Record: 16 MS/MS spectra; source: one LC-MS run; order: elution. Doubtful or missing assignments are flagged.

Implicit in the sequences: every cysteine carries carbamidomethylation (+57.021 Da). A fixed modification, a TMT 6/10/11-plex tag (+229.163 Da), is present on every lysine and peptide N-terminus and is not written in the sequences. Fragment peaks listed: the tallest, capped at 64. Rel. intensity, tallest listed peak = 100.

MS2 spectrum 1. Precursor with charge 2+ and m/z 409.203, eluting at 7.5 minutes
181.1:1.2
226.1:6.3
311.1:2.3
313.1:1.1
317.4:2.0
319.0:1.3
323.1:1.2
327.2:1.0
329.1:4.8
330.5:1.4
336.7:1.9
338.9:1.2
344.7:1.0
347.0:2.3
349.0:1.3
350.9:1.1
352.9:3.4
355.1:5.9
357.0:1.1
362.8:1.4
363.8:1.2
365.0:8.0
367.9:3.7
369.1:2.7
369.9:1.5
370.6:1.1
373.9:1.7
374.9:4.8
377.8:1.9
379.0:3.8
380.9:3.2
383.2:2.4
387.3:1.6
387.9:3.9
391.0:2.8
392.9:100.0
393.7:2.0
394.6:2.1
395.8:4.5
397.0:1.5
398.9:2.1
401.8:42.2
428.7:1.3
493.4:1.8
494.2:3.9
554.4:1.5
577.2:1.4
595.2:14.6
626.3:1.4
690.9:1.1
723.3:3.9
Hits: not identified
Measured neutral mass: 816.391 Da

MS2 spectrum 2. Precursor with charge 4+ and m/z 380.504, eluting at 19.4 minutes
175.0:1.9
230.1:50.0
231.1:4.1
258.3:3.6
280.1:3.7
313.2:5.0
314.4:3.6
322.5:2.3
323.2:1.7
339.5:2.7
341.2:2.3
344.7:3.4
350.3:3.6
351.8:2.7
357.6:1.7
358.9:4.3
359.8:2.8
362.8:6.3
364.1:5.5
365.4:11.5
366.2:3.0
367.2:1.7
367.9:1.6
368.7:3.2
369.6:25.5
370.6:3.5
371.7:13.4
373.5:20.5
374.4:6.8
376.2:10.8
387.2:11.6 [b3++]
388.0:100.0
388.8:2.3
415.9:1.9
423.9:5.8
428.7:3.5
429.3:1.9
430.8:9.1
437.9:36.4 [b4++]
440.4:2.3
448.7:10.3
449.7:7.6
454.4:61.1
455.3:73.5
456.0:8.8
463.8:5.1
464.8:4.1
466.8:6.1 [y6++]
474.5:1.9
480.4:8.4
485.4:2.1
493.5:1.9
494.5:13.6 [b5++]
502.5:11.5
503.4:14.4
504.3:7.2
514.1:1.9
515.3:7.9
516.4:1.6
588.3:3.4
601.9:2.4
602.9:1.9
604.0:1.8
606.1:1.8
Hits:
#1 KGETLRK (moderate, 75%)
Measured neutral mass: 1517.987 Da

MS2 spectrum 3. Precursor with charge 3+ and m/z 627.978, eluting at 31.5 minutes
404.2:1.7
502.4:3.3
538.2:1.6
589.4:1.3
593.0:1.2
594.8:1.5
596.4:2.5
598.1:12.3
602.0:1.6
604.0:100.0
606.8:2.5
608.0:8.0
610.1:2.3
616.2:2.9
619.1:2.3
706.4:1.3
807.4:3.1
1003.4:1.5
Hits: no peptide assigned
Measured neutral mass: 1880.912 Da

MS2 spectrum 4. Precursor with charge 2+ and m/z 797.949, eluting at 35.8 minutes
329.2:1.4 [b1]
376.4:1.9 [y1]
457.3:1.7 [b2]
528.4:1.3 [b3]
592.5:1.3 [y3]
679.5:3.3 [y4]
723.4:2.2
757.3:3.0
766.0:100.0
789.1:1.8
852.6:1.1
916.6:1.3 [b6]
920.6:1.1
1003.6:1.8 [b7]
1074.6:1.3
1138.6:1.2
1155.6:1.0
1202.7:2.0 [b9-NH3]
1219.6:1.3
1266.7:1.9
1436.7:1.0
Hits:
#1 VQAM[Oxidation]QISSEK (strong, 90%)
Modified residues: oxidation on M4
Bonds covered: 6 of 9
Organism: Homo sapiens
Measured neutral mass: 1593.883 Da

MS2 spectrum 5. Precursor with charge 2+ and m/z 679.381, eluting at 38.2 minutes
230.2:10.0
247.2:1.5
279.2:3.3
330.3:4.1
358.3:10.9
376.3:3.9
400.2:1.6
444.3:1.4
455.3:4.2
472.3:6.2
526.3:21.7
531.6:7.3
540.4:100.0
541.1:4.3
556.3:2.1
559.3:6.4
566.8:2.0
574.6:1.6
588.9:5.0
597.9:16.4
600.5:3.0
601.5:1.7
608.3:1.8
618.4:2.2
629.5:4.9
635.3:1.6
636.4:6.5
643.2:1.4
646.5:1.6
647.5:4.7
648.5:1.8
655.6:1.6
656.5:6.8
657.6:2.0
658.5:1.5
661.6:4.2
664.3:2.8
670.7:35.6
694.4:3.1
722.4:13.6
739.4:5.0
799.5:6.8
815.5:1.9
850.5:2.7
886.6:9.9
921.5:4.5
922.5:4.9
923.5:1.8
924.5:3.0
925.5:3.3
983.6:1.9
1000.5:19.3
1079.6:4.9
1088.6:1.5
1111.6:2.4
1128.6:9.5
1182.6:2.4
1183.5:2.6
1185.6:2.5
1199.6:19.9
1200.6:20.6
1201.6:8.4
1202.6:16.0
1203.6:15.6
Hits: no reliable match
Measured neutral mass: 1356.747 Da

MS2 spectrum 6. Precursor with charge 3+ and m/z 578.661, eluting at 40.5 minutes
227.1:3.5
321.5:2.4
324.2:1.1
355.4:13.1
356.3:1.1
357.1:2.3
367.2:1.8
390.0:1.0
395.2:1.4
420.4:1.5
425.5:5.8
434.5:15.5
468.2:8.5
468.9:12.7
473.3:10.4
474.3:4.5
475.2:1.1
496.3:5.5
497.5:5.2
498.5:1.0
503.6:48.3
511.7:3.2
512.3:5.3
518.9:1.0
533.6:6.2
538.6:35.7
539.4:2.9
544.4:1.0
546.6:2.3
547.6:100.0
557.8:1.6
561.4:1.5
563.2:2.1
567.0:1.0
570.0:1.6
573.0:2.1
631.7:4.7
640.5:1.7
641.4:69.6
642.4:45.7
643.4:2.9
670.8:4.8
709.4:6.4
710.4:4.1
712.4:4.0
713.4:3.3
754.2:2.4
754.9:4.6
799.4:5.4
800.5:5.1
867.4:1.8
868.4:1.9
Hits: unidentified
Measured neutral mass: 1732.961 Da

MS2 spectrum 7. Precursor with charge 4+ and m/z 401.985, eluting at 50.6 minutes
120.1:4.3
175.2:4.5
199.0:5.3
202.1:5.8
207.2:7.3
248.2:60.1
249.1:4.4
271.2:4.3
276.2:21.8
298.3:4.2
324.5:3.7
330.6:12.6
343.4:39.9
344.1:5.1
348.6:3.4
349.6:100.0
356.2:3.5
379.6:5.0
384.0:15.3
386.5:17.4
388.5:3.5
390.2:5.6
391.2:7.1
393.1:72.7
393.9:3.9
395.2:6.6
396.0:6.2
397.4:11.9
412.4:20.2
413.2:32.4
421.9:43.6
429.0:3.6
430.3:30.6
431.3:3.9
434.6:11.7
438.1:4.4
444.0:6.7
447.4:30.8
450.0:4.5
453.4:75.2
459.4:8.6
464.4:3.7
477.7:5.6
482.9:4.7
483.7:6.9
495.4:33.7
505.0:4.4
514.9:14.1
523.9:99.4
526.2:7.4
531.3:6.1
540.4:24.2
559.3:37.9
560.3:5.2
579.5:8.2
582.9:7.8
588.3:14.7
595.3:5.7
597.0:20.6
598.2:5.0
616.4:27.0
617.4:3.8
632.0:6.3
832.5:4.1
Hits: no confident match
Measured neutral mass: 1603.911 Da

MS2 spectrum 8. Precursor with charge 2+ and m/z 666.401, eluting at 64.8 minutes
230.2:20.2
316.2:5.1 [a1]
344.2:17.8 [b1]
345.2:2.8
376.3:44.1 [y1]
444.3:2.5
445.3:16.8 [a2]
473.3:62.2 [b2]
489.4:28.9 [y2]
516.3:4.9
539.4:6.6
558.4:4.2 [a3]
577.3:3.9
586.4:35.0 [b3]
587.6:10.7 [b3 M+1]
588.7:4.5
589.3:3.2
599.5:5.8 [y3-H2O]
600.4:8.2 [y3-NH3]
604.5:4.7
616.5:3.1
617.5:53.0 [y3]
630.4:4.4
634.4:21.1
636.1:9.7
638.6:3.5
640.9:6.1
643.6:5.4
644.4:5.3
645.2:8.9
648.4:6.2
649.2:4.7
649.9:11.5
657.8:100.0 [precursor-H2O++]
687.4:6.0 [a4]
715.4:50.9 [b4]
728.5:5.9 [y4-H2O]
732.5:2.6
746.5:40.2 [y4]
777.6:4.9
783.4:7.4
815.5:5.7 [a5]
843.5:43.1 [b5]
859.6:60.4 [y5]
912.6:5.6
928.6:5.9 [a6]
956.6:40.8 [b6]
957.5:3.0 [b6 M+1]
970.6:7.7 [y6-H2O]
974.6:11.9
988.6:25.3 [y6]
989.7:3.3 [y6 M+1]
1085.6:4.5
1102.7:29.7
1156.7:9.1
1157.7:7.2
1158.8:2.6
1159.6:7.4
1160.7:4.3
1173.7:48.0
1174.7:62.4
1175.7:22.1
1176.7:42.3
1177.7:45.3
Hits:
#1 NELEQLK (moderate, 70%)
#2 NEIEQLK (very weak, 25%)
I/L variants: identical fragment masses.
Measured neutral mass: 1330.787 Da

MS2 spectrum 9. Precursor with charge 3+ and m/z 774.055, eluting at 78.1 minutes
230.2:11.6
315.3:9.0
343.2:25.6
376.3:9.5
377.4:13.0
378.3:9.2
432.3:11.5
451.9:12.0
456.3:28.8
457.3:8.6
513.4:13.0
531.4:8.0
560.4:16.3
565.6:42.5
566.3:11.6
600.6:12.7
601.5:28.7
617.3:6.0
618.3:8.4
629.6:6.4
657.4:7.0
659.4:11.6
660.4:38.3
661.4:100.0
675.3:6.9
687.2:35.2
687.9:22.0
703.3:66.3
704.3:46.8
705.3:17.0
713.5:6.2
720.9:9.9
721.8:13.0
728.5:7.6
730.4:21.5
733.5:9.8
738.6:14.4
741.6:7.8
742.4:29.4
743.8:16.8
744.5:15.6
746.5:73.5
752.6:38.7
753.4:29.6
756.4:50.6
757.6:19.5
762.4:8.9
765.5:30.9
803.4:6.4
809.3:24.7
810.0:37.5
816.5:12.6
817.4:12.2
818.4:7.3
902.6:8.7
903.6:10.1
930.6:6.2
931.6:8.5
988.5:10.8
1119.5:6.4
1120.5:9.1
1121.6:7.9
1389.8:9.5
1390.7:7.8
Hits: none found
Measured neutral mass: 2319.143 Da

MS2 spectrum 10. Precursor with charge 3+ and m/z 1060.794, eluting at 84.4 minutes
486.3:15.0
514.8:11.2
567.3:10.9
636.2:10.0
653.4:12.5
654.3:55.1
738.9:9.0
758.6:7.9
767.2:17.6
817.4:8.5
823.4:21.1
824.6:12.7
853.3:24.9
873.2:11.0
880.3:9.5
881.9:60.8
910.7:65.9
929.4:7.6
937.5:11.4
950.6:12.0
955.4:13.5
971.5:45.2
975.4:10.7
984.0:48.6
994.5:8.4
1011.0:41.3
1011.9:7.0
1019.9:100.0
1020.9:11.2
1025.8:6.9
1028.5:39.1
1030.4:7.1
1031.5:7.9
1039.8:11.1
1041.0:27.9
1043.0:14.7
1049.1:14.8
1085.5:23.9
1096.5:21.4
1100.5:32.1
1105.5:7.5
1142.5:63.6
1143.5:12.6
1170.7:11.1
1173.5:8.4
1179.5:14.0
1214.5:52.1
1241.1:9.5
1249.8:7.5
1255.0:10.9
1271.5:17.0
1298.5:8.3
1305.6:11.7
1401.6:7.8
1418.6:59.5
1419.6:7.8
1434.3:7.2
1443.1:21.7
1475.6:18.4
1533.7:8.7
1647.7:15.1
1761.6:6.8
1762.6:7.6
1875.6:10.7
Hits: not identified
Measured neutral mass: 3179.360 Da

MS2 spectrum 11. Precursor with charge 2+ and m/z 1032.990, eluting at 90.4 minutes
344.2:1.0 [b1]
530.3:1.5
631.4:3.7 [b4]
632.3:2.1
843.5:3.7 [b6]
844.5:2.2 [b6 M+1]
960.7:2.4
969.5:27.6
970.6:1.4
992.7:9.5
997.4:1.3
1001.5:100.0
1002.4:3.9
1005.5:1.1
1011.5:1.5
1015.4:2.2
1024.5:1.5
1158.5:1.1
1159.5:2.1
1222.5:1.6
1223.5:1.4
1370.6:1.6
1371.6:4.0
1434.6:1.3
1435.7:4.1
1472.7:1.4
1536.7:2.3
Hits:
#1 NSVTPDMM[Oxidation]EEM[Oxidation]YK (very weak, 35%)
#2 NSVTPDM[Oxidation]MEEM[Oxidation]YK (very weak, 30%)
#3 NSVTPDM[Oxidation]M[Oxidation]EEMYK (very weak, 20%)
Same sequence; the site is what is uncertain.
Organism: Homo sapiens
Measured neutral mass: 2063.965 Da

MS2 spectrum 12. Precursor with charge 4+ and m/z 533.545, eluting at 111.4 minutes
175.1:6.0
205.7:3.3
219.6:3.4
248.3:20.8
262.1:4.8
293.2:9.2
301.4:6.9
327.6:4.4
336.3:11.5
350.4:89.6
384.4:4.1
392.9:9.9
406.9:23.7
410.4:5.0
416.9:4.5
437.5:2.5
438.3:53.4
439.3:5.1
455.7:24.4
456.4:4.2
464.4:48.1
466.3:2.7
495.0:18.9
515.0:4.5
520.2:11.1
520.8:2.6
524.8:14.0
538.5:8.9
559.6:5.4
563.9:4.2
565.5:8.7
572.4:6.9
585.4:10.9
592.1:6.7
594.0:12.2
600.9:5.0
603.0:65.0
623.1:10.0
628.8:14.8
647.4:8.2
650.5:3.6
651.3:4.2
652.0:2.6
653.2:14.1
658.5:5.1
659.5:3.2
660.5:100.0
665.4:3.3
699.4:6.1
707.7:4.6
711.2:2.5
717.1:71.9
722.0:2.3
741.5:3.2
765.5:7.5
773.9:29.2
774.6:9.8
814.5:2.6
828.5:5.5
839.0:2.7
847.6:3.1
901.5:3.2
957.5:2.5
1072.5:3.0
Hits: unidentified
Measured neutral mass: 2130.151 Da

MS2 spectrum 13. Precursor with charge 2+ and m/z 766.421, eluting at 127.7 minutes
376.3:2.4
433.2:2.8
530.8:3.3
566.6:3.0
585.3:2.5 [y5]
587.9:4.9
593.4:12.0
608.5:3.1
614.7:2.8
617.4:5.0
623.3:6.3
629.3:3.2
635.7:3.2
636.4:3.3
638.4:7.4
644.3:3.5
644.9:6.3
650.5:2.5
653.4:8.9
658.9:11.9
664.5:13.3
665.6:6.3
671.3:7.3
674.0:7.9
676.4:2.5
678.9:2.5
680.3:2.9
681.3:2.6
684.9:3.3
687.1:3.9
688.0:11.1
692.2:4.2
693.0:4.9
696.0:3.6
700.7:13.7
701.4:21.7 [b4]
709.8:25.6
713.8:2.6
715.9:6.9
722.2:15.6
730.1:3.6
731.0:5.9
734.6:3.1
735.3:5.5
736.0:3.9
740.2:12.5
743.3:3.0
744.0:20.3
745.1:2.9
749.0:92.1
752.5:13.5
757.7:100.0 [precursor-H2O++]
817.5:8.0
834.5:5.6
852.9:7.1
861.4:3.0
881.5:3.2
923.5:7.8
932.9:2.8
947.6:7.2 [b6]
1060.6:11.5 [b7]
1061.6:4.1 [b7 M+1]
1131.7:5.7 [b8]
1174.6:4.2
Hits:
#1 ENDLVFLAPER (very weak, 30%)
Measured neutral mass: 1530.827 Da

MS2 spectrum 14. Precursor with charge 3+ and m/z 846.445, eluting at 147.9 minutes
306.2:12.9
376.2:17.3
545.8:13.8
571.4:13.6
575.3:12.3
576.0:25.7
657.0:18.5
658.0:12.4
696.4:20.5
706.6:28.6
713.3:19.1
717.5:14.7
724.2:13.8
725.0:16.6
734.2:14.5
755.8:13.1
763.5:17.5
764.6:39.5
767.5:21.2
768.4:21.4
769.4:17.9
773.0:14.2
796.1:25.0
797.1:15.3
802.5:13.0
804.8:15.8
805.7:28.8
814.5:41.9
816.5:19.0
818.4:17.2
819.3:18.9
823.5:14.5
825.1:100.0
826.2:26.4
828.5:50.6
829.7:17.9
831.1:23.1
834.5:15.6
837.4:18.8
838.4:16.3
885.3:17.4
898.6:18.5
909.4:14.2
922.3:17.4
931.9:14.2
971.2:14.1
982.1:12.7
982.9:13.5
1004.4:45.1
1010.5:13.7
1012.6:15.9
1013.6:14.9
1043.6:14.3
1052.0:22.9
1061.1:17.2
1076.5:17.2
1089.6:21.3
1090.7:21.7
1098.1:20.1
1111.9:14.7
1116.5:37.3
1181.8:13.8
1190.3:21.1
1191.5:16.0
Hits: unidentified
Measured neutral mass: 2536.313 Da

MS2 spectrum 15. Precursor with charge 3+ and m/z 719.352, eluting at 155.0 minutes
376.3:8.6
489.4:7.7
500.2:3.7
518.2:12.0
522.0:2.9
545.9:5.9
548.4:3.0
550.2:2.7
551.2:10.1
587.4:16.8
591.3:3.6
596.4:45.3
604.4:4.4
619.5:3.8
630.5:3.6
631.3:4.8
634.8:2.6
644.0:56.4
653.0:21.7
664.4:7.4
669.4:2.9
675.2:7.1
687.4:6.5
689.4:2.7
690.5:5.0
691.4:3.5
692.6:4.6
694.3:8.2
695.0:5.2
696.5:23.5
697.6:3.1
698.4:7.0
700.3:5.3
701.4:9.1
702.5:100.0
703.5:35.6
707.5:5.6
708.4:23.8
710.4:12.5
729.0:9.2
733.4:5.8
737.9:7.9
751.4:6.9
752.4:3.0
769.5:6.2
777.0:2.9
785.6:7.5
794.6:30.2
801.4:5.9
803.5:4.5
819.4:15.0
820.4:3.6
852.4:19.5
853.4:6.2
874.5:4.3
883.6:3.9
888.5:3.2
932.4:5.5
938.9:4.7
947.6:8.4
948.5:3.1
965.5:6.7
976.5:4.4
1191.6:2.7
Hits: unassigned
Measured neutral mass: 2155.034 Da

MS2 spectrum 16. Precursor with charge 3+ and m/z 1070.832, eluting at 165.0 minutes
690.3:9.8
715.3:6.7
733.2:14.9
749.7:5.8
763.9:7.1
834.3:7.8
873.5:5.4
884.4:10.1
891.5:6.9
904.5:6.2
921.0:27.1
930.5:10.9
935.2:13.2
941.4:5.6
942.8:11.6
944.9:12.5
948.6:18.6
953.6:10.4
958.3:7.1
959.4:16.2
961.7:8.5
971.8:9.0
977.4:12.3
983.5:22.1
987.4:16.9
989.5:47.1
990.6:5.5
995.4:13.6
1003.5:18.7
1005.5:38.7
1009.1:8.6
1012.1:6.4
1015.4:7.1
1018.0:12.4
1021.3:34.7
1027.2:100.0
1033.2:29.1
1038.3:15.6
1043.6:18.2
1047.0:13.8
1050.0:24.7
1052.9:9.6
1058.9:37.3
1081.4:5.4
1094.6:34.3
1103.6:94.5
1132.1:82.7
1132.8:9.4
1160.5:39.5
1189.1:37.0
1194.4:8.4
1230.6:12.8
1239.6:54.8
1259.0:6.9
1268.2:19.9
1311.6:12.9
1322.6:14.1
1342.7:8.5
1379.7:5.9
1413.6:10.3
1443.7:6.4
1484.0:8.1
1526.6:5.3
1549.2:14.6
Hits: unknown
Measured neutral mass: 3209.474 Da

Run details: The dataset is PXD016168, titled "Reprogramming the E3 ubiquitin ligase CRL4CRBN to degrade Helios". The sample originates from Homo sapiens. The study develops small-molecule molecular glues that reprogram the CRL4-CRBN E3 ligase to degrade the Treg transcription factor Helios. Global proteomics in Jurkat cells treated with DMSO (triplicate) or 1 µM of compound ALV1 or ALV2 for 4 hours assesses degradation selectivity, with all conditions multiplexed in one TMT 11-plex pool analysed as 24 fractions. Sample conditions: run type: fraction series; strain: Jurkat; material: cells; health: T-cell acute lymphoblastic leukemia cell line; time: 4 hours; tmt channels: vehicle (DMSO) x3, ALV1 1 µM, ALV2 1 µM; fraction: 7. Proteolysis: trypsin. How were the spectra acquired? On Orbitrap Fusion Lumos, using CID. Fragment m/z values are accurate only to about 0.5.